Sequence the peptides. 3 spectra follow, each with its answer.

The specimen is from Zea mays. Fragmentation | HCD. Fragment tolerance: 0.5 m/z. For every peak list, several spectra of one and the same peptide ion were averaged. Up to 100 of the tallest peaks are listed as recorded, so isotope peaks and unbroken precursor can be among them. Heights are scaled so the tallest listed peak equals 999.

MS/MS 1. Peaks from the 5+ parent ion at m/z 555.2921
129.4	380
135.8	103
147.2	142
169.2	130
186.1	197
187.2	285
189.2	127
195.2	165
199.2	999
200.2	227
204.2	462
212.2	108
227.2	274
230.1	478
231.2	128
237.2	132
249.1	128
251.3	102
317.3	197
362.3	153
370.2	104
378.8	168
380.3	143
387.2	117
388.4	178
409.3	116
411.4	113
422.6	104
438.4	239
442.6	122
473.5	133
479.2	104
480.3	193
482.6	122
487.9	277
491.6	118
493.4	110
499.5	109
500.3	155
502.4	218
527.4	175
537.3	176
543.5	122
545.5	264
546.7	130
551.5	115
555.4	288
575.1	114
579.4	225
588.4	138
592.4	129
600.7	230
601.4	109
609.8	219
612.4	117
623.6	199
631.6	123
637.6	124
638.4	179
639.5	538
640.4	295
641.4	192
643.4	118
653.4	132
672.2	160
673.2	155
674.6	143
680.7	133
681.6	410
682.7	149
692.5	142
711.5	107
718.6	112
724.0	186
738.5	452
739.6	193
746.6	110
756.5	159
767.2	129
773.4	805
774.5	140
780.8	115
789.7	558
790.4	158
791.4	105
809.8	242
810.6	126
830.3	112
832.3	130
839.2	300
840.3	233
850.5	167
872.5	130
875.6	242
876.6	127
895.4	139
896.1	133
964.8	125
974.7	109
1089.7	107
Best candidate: LLTQFLEHLVSEGSQ(deam)DVHVHNALGK, 99%
Annotated peaks: y1 (147.2) | y2 (204.2) | y3 (317.3) | y4 (388.4) | y5 (502.4) | y6 (639.5) | y7 (738.5) | y8 (875.6) | y9 (974.7) | y10 (1089.7) | y12++ (653.4) | y13++ (681.6) | y14++ (746.6) | y15++ (789.7) | y17++ (896.1) | y18++ (964.8) | y21+++ (773.4) | b2 (227.2) | a2 (199.2) | b4-H2O or y8++ (438.4) | y6 isotope (640.4) | y7 isotope (739.6) | y8 isotope (876.6)

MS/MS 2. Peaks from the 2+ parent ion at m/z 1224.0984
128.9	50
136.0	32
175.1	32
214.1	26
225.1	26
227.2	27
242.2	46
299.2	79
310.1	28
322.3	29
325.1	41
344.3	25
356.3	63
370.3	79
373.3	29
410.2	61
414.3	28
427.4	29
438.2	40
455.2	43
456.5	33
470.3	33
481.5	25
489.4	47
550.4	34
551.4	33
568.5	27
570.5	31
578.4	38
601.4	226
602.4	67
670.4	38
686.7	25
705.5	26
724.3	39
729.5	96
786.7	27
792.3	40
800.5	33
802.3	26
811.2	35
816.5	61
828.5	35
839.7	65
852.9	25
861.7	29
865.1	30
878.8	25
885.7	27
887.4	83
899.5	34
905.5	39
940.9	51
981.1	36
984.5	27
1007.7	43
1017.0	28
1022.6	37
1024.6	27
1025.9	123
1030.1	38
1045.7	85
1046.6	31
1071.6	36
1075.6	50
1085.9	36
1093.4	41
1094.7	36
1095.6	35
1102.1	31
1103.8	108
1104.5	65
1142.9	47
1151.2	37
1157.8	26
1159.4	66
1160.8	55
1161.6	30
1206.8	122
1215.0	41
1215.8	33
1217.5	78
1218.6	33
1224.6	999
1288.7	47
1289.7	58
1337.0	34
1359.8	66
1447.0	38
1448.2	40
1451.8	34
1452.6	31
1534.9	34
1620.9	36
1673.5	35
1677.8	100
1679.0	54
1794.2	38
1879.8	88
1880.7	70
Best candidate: LQGVGISDGSSSAAGDASASKPEEVK, 99%
Annotated peaks: y5 (601.4) | y6 (729.5) | y7 (816.5) | y8 (887.4) | y10 (1045.7) | y11 (1160.8) | y12 (1217.5) | y13 (1288.7) | y14 (1359.8) | y15 (1447.0) | y17 (1620.9) | y17++ (811.2) | y18 (1677.8) | y18++ (839.7) | y20 (1879.8) | y22++ (1025.9) | y24++ (1103.8) | b2 (242.2) | b3 (299.2) | b5 (455.2) | b6 (568.5) | b13 (1159.4) | b2-NH3 (225.1) | b5-NH3 (438.2) | b6-H2O (550.4) | b11-NH3 (984.5) | b12-NH3 (1071.6) | a2 (214.1) | a4 (370.3) | a5 (427.4) | parent-H2O++ (1215.0) | y5 isotope (602.4) | y10 isotope (1046.6) | y11 isotope (1161.6) | y12 isotope (1218.6) | y18 isotope (1679.0) | y20 isotope (1880.7)

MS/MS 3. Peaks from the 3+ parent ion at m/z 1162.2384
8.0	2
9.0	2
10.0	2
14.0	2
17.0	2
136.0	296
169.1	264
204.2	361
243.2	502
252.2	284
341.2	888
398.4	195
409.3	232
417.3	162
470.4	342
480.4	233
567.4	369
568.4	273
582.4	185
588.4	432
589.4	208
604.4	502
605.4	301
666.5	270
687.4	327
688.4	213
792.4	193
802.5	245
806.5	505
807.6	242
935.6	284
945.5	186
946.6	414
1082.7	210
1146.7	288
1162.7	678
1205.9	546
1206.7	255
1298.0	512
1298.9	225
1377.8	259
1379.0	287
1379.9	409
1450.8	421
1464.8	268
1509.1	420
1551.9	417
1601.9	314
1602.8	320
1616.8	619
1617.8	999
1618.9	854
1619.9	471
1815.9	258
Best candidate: LENIEEYALSYSSTGLIHSSPSLSEYLEQPK, 90%
Annotated peaks: y12 (1377.8) | y13 (1464.8) | y14 (1601.9) | y22++ (1205.9) | y24++ (1298.0) | b2 (243.2) | b4 (470.4) | b21++ (1146.7) | b5-NH3 (582.4) | b8-NH3 (945.5) | immonium Y (136.0) | y14 isotope (1602.8)